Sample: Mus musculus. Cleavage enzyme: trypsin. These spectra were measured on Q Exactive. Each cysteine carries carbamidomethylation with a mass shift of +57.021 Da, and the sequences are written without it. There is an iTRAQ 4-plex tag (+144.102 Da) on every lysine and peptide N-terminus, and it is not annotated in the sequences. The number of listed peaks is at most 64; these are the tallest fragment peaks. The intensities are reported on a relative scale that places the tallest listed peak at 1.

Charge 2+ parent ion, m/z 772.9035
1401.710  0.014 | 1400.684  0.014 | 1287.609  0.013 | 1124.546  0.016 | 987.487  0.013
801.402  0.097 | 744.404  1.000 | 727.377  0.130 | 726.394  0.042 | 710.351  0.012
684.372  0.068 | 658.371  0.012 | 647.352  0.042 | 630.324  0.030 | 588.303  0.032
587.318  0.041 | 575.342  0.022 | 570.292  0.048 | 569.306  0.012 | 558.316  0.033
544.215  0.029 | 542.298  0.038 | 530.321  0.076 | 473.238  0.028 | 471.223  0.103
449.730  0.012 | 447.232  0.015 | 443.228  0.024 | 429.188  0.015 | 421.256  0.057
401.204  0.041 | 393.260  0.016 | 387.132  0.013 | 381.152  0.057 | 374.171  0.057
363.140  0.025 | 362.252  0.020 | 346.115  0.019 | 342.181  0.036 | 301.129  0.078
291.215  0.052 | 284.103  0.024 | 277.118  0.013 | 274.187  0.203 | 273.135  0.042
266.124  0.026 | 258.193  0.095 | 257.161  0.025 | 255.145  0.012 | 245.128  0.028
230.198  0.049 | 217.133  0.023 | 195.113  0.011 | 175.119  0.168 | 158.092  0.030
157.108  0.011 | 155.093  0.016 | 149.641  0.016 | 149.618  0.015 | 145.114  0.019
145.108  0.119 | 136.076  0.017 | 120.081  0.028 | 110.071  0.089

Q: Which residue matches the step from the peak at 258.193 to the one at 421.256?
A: A residue mass of 163.063, that of tyrosine (Y), matches the observed gap of 163.063.

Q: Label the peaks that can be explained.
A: {"744.404": "y6", "274.187": "y2", "175.119": "y1", "727.377": "y6-NH3", "145.108": "whole tag", "471.223": "int(PPFE)", "801.402": "b5", "258.193": "b1", "110.071": "immonium H", "301.129": "int(YH)", "530.321": "a3", "381.152": "int(HQD)", "421.256": "b2", "374.171": "int(PFE)", "230.198": "a1", "570.292": "int(PPFEV)", "647.352": "y5", "273.135": "int(YH-CO)", "726.394": "y6-H2O", "401.204": "b5++", "342.181": "int(PPF)", "558.316": "b3", "630.324": "y5-NH3", "158.092": "y1-NH3", "544.215": "int(YHQD)", "245.128": "int(PF)", "473.238": "int(PFEV)", "120.081": "immonium F", "266.124": "int(HQ)", "257.161": "y2-NH3", "217.133": "int(PF-CO)", "136.076": "immonium Y", "393.260": "a2", "1124.546": "y9", "429.188": "int(YHQ)", "987.487": "y8", "1287.609": "y10", "277.118": "int(FE)", "449.730": "b6++", "157.108": "y1-H2O", "195.113": "int(PP)"}

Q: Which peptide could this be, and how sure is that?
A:
1) LYHQDPPFEVR (prob. 99%)

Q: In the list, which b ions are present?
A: b1, b2, b3, b5 and b6.

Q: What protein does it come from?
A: Pyruvate dehydrogenase E1 component subunit alpha, testis-specific form, mitochondrial (Pdha2, P35487), residues 369 to 379.